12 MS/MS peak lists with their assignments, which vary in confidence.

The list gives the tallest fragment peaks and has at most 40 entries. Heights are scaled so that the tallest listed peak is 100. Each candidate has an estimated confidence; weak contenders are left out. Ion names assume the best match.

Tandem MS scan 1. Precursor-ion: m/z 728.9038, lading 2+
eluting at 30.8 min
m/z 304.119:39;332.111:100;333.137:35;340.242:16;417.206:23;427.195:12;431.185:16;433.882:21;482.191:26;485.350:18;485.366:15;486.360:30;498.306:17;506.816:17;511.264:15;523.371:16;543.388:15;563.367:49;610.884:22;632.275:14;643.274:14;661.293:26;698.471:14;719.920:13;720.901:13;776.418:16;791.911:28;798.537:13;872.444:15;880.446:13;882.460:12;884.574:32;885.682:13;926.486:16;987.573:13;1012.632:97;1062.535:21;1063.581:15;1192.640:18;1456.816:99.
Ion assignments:
ion	m/z
y4	485.350
y6 +VN	698.471
y8 +SV	884.574
y9 +Q	1012.632
y9²⁺	506.816
y10²⁺ +I	563.367
b3 +SDE	332.111
y9-NH3²⁺	498.306
b4-H2O	427.195
b6-NH3	643.274
a3	304.119
precursor-H2O²⁺	719.920
precursor	1456.816
Peptide call: SDEIQSVVNPIKK (confidence 70%)

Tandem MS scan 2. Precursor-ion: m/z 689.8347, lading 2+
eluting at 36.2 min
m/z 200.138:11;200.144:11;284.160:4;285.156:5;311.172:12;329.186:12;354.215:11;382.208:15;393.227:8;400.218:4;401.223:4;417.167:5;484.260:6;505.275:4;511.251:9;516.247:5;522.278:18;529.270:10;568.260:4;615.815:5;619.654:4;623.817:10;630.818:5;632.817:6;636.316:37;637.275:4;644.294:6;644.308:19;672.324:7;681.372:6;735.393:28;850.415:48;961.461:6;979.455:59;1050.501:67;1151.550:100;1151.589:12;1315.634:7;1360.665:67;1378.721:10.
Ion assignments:
ion	m/z
y3 +AFR	393.227
y4 +E	522.278
y5 +N	636.316
y6 +V	735.393
y7 +D	850.415
y8 +E	979.455
y9 +A	1050.501
y10 +T	1151.550
y11²⁺ +L	632.817
b3 +[+57.0215]-GLT	329.186
b4 +A	400.218
b5 +E	529.270
b6 +D	644.294
y8-H2O	961.461
y11-H2O²⁺	623.817
b3-H2O	311.172
b4-H2O	382.208
b5-H2O	511.251
a2	200.138
internal TAED	417.167
Peptide call: [+57.0215]-GLTAEDVNEAFR (confidence 85%)
Chemical formula: C58H91N17O22

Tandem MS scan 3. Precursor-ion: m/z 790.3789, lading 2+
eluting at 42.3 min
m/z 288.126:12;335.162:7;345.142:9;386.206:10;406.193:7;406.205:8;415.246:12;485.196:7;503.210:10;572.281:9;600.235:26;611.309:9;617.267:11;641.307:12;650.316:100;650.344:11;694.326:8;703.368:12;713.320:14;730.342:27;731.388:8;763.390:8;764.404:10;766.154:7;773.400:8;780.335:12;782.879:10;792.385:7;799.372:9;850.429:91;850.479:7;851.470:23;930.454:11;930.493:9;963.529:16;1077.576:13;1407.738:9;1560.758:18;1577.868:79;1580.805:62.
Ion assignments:
ion	m/z
y3 +AC[+57.0215]R	406.193
y5 +PF	650.316
y6 +L	763.390
y7 +S	850.429
y8 +I	963.529
y9 +N	1077.576
b3 +SAE	288.126
b5 +SQ	503.210
b6 +N	617.267
b7 +I	730.342
b9 +SL	930.454
b5-H2O	485.196
b6-NH3	600.235
b7-NH3	713.320
b8-H2O	799.372
internal ESQ	345.142
Peptide call: SAESQNISLPFAC[+57.0215]R (confidence 90%)
Chemical formula: C66H106N20O23S | Taxon: Arabidopsis thaliana

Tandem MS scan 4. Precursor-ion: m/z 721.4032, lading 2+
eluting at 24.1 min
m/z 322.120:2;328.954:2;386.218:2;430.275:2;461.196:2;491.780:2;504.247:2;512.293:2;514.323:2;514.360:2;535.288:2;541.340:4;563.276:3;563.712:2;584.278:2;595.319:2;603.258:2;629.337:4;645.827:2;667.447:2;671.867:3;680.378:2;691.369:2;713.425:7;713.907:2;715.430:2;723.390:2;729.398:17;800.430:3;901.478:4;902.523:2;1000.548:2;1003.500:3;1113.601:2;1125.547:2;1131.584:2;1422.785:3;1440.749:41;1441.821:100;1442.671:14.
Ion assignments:
ion	m/z
y8	729.398
y9 +A	800.430
y10 +T	901.478
y11 +V	1000.548
b5	541.340
b7 +TA	713.425
Peptide call: KAIEVTAPGGGSLNK (confidence 70%)

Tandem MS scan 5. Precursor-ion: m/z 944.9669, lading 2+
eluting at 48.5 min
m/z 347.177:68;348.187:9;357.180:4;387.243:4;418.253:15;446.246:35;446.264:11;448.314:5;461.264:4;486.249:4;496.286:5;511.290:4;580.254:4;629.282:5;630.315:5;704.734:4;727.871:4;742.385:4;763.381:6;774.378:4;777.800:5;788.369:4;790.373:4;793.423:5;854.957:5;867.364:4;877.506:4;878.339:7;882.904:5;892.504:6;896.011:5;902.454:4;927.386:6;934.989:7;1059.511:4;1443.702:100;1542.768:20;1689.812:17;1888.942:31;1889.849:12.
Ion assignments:
ion	m/z
y6	788.369
y13	1443.702
y14 +V	1542.768
b3 +[+57.0215]-AAF	347.177
b4 +V	446.246
y14-NH3²⁺	763.381
a4	418.253
precursor	1888.942
Peptide call: [+57.0215]-AAFVPASESAIDTSYFR (confidence 40%)

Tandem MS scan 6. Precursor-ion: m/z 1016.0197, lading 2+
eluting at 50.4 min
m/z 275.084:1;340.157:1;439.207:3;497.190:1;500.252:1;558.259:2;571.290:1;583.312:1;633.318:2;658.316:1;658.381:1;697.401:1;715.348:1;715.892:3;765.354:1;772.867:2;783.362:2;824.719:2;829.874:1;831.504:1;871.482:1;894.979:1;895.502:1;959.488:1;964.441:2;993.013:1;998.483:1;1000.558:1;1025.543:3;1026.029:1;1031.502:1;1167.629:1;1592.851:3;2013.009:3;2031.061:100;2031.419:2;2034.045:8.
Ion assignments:
ion	m/z
y12²⁺	658.381
y15 +YGG	1592.851
y17²⁺ +PV	894.979
b4	439.207
Peptide call: C[+39.9949]VPVYGGSGVAQQISELKR (confidence 40%)

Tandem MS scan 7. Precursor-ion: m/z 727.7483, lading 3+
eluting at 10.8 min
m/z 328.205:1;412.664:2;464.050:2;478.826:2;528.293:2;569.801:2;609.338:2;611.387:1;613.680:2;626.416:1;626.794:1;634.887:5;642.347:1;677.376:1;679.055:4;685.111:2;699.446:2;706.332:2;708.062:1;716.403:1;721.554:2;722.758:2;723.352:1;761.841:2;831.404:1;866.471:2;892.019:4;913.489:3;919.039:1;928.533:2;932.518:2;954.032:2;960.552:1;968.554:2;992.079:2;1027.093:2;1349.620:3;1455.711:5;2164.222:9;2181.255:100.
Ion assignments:
ion	m/z
y11²⁺	634.887
y16²⁺	892.019
b9	913.489
Peptide call: KAQAEAEGKPSESK[+57.0215]KPIVVK (confidence 15%); or KAQAEAEGKPSESKK[+57.0215]PIVVK (confidence 15%); or KAQAEAEGKPSE[+57.0215]SKKPIVVK (confidence 5%)
Localization is not certain.

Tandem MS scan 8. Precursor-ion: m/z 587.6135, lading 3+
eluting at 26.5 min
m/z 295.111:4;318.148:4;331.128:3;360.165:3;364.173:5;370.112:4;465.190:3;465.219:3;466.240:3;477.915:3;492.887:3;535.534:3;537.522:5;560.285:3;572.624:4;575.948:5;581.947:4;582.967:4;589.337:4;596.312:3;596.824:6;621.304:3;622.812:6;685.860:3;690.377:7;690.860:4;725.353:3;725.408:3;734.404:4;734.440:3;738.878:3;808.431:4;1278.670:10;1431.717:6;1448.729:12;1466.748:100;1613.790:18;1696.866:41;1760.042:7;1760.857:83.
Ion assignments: none made
Peptide call: no confident match

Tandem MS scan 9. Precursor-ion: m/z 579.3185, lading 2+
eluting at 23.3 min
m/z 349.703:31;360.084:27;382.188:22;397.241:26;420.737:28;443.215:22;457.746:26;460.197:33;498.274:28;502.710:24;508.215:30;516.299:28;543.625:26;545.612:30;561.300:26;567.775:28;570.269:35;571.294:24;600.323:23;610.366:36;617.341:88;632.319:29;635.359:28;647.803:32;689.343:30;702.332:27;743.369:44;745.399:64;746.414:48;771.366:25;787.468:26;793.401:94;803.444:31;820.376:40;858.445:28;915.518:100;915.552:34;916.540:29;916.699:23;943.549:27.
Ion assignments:
ion	m/z
y4	516.299
y5 +T	617.341
y6 +Q	745.399
y8 +GL	915.518
y7-H2O²⁺	420.737
Peptide call: LEGLQTNVQR (confidence 60%)

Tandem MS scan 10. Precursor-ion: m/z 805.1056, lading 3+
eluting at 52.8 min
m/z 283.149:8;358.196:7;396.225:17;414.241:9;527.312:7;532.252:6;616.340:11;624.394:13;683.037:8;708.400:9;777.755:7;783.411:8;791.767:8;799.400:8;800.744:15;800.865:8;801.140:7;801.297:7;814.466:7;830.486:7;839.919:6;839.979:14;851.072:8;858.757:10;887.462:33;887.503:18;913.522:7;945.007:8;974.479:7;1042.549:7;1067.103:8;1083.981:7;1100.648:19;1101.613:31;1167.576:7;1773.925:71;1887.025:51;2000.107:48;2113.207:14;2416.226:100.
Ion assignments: none made
Peptide call: no confident match

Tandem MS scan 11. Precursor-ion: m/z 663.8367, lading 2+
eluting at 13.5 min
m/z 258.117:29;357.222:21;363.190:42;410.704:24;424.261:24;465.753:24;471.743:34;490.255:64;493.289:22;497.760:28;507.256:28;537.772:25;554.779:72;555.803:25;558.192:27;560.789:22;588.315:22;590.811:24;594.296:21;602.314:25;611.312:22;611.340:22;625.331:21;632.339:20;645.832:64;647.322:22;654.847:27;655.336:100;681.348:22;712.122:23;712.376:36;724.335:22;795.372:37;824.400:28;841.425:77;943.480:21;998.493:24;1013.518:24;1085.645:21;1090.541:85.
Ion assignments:
ion	m/z
y6	712.376
y7 +E	841.425
y8²⁺ +T	471.743
y9 +A	1013.518
y9²⁺	507.256
b9²⁺	497.760
b10²⁺ +N	554.779
b11²⁺ +L	611.312
y7-NH3	824.400
y11-NH3²⁺	590.811
b10-H2O	1090.541
b11-H2O²⁺	602.314
precursor-H2O²⁺	654.847
precursor-NH3²⁺	655.336
internal KHNL	493.289
Peptide call: ELAATENKHNLS (confidence 99%)
Chemical formula: C55H91N17O21

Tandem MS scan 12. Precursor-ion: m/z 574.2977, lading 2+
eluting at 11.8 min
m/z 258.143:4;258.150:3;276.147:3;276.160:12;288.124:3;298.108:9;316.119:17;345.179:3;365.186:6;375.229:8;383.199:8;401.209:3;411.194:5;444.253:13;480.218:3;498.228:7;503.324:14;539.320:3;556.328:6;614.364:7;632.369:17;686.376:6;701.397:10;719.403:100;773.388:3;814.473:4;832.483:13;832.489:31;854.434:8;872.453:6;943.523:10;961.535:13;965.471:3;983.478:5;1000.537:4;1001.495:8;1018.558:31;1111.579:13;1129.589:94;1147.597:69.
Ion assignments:
ion	m/z
y2 +EK	276.160
y3 +V	375.229
y4 +K	503.324
y5 +E	632.369
y6 +S	719.403
y7 +I	832.483
y8 +E	961.535
y9 +G	1018.558
b3 +EGE	316.119
b7	773.388
b8 +V	872.453
b9 +E	1001.495
y2-H2O	258.150
y5-H2O	614.364
y6-H2O	701.397
y7-H2O	814.473
y8-H2O	943.523
y9-H2O	1000.537
b3-H2O	298.108
b4-H2O	411.194
b5-H2O	498.228
b8-H2O	854.434
b9-H2O	983.478
a3	288.124
precursor	1147.597
internal SEKV	444.253
Peptide call: EGEISEKVEK (confidence 99%)
Chemical formula: C48H82N12O20

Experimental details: Sampled organism(s): Arabidopsis thaliana. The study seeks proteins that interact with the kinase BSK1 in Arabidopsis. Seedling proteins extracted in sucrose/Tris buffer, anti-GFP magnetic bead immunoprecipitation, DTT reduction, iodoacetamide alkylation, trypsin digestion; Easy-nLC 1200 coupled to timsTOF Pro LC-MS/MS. Sample conditions: material: seedlings; time: 10 days; extract: anti-GFP immunoprecipitation. Peptides were generated by digestion with trypsin. MS instrument: timsTOF Pro | fragmentation: CID.